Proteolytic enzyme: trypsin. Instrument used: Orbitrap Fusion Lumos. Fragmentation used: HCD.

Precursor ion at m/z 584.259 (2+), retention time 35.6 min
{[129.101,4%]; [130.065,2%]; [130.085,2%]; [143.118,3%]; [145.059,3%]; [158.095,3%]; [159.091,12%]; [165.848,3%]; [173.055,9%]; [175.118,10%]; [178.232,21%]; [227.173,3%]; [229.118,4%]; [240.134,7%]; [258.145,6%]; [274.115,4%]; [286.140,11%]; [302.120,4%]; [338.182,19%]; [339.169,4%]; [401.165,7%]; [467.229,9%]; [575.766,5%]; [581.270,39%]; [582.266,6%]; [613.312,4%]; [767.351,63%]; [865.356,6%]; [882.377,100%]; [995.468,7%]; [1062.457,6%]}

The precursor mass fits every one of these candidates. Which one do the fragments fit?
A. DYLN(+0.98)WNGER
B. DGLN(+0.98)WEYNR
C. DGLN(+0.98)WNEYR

Choice C (DGLN(+0.98)WNEYR). Looking at matched b and y ions, we get 1 for A, 8 for B and 10 for C.

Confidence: 99%
Interpreted peaks:
  175.118 y1
  338.182 y2
  467.229 y3
  581.270 y4
  767.351 y5
  882.377 y6
  995.468 y7
  173.055 b2
  286.140 b3
  401.165 b4
  158.095 y1-NH3
  865.356 y6-NH3
  145.059 a2
  258.145 a3
  229.118 int(LN(+0.98))
  159.091 W immonium